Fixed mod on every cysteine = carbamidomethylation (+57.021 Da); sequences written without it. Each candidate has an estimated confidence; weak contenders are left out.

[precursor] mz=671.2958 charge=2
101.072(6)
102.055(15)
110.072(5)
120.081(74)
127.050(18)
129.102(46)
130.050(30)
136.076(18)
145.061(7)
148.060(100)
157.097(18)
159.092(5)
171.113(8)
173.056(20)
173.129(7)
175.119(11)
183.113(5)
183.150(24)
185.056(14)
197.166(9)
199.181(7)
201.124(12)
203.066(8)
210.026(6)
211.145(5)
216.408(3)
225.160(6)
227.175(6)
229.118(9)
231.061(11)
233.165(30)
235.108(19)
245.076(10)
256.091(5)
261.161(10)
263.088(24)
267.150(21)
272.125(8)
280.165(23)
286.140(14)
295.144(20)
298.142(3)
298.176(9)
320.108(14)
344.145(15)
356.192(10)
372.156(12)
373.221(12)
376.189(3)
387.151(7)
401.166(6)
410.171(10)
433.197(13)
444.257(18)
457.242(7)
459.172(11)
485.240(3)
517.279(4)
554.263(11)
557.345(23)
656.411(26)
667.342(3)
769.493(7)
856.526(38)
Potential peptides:
1) GVDDLDFFIGDE	very high
Modified residues: none
Intensity explained: 43%
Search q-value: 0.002
Measured neutral mass: 1340.577 Da
Specificity: one end was not made by the enzyme
Residues the ladder does not order: G1-V2, L5-F8
Peak annotations:
- 148.060: y1
- 120.081: imm F
- 129.102: a2
- 130.050: y1-18
- 263.088: y2
- 157.097: b2
- 102.055: imm E
- 344.145: int. DDL
- 286.140: int. IGD
- 320.108: y3
- 433.197: y4
- 459.172: int. DDLD
- 245.076: y2-18
- 410.171: int. DFF
- 272.125: b3
- 387.151: b4
- 376.189: int. LDF

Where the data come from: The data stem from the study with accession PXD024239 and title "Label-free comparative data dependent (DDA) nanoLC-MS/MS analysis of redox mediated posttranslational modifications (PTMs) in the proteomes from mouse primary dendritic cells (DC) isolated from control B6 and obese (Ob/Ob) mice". Species of origin: Mus musculus. Splenic dendritic cells (Flt3-L expanded) lysed; reduced (TCEP), alkylated (iodoacetamide), digested with Lys-C, trypsin and Glu-C; C18 desalted. Easy nLC 1000, 120 min gradient, Q Exactive HF positive DDA top15 HCD; technical duplicates. The protease here was trypsin. Measured on Q Exactive HF.